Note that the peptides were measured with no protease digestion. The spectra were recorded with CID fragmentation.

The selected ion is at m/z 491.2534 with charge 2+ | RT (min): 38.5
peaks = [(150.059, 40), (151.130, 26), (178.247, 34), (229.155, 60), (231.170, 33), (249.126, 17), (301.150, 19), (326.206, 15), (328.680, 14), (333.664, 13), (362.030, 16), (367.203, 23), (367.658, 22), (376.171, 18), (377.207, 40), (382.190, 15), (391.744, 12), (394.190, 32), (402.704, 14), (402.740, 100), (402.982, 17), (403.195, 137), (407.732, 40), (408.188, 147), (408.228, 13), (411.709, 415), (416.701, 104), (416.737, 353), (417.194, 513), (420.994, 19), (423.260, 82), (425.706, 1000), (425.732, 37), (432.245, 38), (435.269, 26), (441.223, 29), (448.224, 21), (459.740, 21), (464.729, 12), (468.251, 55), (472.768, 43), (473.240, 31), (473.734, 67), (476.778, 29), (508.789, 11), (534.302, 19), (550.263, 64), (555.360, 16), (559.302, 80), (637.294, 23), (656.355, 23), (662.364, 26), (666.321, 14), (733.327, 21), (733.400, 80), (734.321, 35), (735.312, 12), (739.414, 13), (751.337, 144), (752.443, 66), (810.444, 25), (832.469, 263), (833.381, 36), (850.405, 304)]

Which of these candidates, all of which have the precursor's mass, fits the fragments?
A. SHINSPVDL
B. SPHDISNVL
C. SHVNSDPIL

Candidate B. Match counts for b and y ions: 2 for A, 8 for B and 2 for C.

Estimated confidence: high
Fragment matches: 231.170 = y2; 301.150 = internal-SNV; 367.658 = b7-NH3^2; 376.171 = b7^2; 416.701 = b8-H2O^2; 417.194 = b8-NH3^2; 425.706 = b8^2; 432.245 = y4; 550.263 = b5; 637.294 = b6; 733.327 = b7-H2O; 751.337 = b7; 833.381 = b8-NH3; 850.405 = b8